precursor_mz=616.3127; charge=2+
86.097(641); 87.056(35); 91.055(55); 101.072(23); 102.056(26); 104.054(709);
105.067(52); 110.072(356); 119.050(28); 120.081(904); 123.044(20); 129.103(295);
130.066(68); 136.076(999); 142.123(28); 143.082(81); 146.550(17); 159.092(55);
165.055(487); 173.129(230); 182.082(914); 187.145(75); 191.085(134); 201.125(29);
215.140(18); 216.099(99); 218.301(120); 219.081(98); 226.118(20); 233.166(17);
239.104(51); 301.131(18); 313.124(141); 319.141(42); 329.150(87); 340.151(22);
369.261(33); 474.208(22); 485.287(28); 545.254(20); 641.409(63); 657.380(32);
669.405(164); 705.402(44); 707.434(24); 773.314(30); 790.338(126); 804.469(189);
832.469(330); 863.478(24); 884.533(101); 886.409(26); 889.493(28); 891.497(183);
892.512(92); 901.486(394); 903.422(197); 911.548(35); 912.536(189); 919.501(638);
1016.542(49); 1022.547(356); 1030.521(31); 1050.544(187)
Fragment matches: 182.082 y1 +Y, 313.124 y2 +M, 216.099 b2 +SQ, 485.287 b4 +LR, 669.405 b6 +AL, 832.469 b7 +Y, 919.501 b8 +S, 1050.544 b9 +M, 886.409 y7-NH3, 901.486 b8-H2O, 641.409 a6, 1022.547 a9, 191.085 SM-CO internal, 219.081 SM internal, 86.097 L/I immonium, 101.072 Q immonium, 104.054 M immonium, 136.076 Y immonium
Call: SQLRALYSMY
Estimated probability: 99%
PTMs: none | Formula: C55H86N14O16S | Intensity explained: 56% | Cleavages seen: 6 of 9 | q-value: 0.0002 | Protein match: E3 ubiquitin-protein ligase listerin (LTN1, O94822) | Position in protein: 1493-1502 | Residues the ladder does not order: S1-Q2, L3-R4, A5-L6

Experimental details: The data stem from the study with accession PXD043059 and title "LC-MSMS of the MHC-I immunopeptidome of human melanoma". Source species: Homo sapiens. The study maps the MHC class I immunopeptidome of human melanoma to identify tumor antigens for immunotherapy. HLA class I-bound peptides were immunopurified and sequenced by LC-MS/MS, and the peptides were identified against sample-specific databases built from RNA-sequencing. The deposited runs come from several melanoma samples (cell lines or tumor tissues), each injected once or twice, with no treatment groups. Sample details: extract: MHC class I immunoprecipitated peptides. Undigested sample; no protease applied. MS used: orbitrap.